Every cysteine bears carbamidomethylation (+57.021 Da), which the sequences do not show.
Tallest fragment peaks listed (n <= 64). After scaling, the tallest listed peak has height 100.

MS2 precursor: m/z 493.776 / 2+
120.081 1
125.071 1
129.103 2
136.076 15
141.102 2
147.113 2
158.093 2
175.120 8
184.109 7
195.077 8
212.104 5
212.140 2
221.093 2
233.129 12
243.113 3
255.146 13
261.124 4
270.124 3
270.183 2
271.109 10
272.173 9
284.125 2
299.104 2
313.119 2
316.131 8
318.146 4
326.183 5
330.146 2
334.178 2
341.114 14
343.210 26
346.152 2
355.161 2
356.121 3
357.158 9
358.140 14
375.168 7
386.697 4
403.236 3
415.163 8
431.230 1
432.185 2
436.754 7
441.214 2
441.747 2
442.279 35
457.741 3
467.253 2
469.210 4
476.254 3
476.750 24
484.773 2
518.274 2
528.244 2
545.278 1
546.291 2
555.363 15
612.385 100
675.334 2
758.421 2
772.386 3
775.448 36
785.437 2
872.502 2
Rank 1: NPYGLVAPR (confident)
Monoisotopic mass: 985.5345 Da
Cleavages seen: 8 of 8
Precursor neutral mass: 985.537 Da
Peak annotations: 136.08 = immonium Y | 158.09 = y1-NH3+ | 175.12 = y1+ | 184.11 = a2+ | 195.08 = b2-NH3+ | 212.10 = b2+ | 221.09 = internal YG | 233.13 = internal PY-CO | 255.15 = y2-NH3+ | 261.12 = internal PY | 270.18 = internal GLV | 272.17 = y2+ | 318.15 = internal PYG | 326.18 = y3-NH3+ | 334.18 = internal YGL | 343.21 = y3+ | 357.16 = b3-H2O+ | 358.14 = b3-NH3+ | 375.17 = b3+ | 415.16 = b4-NH3+ | 431.23 = internal PYGL | 432.19 = b4+ | 436.75 = y8++ | 442.28 = y4+ | 484.77 = prec-H2O++ | 528.24 = b5-NH3+ | 545.28 = b5+ | 555.36 = y5+ | 612.39 = y6+ | 758.42 = y7-NH3+ | 775.45 = y7+ | 872.50 = y8+

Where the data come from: The sample comes from Homo sapiens. Fragmentation was done with HCD.